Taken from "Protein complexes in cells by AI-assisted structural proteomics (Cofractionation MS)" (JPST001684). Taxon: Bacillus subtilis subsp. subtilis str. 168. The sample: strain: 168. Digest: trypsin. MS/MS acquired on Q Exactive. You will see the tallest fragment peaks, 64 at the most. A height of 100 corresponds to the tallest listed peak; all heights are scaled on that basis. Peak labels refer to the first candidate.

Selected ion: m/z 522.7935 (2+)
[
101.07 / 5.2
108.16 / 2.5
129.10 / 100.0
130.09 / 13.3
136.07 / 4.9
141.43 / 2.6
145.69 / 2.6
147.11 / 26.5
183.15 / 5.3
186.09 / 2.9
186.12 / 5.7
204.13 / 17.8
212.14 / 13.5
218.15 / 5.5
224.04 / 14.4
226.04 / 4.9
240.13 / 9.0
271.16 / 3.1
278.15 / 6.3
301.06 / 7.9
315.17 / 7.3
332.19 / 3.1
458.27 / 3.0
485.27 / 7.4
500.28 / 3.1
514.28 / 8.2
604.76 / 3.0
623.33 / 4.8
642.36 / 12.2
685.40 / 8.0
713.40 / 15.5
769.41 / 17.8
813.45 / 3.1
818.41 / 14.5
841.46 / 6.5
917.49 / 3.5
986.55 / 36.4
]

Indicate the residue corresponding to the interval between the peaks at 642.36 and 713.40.
The peaks are 71.04 apart, matching alanine (A) with residue mass 71.04.

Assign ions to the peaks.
{"Imm-Q": 101.07, "y1-H2O": 129.10, "y1-NH3": 130.09, "y1": 147.11, "y2-H2O": 186.12, "y2": 204.13, "y3-NH3": 315.17, "y3": 332.19, "b4": 500.28, "precursor-NH3 2+": 514.28, "b6": 642.36, "a7": 685.40, "b7": 713.40, "b8": 841.46}

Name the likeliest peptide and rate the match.
#1 RLTEAAAQGK 0.99

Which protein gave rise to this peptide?
Uncharacterized protein YpgR (ypgR, P54169), residues 187 to 196.